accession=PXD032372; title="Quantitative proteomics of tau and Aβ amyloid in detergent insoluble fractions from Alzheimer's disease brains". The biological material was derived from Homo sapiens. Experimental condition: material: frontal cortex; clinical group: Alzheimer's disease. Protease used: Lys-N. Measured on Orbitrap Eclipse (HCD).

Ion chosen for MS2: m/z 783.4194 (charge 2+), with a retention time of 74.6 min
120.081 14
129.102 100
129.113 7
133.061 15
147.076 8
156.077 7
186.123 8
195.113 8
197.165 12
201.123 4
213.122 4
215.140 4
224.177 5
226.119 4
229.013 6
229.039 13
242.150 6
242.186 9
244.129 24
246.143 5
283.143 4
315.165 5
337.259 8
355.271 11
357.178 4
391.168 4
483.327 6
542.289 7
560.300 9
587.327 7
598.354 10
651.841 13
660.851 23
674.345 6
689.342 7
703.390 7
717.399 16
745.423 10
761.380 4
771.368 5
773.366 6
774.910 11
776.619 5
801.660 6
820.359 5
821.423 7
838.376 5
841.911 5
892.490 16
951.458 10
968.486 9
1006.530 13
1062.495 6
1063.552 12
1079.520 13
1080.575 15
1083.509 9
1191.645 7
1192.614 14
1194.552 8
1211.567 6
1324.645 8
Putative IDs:
#1 KLLQDFFNGKELN, 99%
Calculated monoisotopic mass: 1564.8249 Da | Explained intensity: 50% | Backbone bonds with an ion: 11 of 12 | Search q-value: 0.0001 | Neutral mass: 1564.824 Da
Explained peaks: 120.08 immonium F, 133.06 y1, 186.12 GK internal, 224.18 b2-H2O, 242.15 LQ internal, 242.19 b2, 246.14 y2, 315.17 GKE internal, 337.26 b3-H2O, 355.27 b3, 357.18 y3-H2O, 483.33 b4, 542.29 y5-H2O, 560.30 y5, 587.33 b10-H2O++, 598.35 b5, 651.84 b11-H2O++, 660.85 b11++, 674.35 y6, 717.40 b12++, 745.42 b6, 774.91 precursor-NH3++, 821.42 y7, 892.49 b7, 951.46 y8-NH3, 968.49 y8, 1006.53 b8, 1063.55 b9, 1083.51 y9, 1191.65 b10, 1194.55 y10-NH3, 1211.57 y10, 1324.65 y11